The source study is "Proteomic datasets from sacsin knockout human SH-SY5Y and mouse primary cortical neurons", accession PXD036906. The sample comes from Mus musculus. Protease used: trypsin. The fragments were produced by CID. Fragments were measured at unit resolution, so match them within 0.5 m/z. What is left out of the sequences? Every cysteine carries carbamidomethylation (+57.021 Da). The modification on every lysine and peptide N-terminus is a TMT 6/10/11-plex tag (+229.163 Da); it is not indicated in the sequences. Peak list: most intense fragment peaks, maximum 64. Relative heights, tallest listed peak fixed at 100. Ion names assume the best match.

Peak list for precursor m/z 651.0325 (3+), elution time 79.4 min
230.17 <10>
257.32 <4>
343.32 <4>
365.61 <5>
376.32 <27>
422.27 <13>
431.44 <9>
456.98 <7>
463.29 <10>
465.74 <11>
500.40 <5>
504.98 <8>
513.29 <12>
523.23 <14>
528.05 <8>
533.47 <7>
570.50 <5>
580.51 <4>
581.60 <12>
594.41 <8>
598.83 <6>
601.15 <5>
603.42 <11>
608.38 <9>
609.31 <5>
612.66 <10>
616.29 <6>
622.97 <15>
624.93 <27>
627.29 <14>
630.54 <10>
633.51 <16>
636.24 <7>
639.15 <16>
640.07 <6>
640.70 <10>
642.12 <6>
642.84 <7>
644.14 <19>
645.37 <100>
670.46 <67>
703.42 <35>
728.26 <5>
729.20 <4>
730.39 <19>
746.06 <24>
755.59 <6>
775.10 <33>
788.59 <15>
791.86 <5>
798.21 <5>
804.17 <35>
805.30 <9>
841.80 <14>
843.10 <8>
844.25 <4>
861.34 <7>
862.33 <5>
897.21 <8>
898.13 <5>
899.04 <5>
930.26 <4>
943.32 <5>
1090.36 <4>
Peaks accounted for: 376.32 = y1, 513.29 = y2, 257.32 = y2(2+), 627.29 = y3, 861.34 = y5, 431.44 = y5(2+), 504.98 = y6(2+), 533.47 = y7(2+), 612.66 = y9(2+), 755.59 = y12(2+), 343.32 = b1, 728.26 = b5, 943.32 = b8, 788.59 = b13(2+), 603.42 = y9-H2O(2+), 463.29 = b8-H2O(2+), 645.37 = precursor-H2O(3+), 862.33 = y5 isotope
Possible sequences:
- LVSQAGTGFSFNHK (99%)
Modifications: only the fixed ones
Elemental formula: C83[13C]8H141N21[15N]2O24
Mass error: +1.4 ppm
Matched intensity: 32%
Bond coverage: 9 of 13
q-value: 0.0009
Measured neutral mass: 1950.076 Da